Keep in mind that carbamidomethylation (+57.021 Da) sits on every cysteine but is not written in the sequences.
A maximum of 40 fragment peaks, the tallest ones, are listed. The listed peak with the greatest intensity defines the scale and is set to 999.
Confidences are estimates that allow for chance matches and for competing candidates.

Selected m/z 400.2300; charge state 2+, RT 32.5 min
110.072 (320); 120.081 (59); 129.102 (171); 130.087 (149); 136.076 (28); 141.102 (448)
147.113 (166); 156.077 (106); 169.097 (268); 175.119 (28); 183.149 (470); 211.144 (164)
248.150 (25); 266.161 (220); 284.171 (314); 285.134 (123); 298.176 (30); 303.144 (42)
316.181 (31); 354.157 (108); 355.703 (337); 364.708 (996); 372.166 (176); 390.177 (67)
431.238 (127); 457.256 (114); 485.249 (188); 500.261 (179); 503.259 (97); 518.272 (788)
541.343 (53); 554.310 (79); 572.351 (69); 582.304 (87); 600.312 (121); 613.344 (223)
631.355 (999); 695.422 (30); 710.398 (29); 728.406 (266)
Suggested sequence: APLSFHK - 90%
Mods: none
Calculated monoisotopic mass: 798.4388 Da
Share of listed intensity explained: 90%
Bonds covered: 6 of 6
Protein: Sialic acid-binding Ig-like lectin 7 (SIGLEC7, Q9Y286)
Organism: Homo sapiens
Precursor neutral mass: 798.445 Da
Order not shown by the fragments: none
Peak labels: 147.11: y1 +K; 284.17: y2 +H; 431.24: y3 +F; 518.27: y4 +S; 631.36: y5 +L; 316.18: y5^2; 728.41: y6 +P; 364.71: y6^2; 169.10: b2 +AP; 129.10: y1-H2O; 130.09: y1-NH3; 266.16: y2-H2O; 500.26: y4-H2O; 613.34: y5-H2O; 710.40: y6-H2O; 355.70: y6-H2O^2; 141.10: a2; 183.15: int. PL-CO; 211.14: int. PL; 285.13: int. FH; 298.18: int. PLS; 354.16: int. SFH-H2O; 372.17: int. SFH; 485.25: int. LSFH; 582.30: int. PLSFH; 110.07: H immonium; 120.08: F immonium

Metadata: The sample material stems from Homo sapiens. Peptides were fragmented with HCD.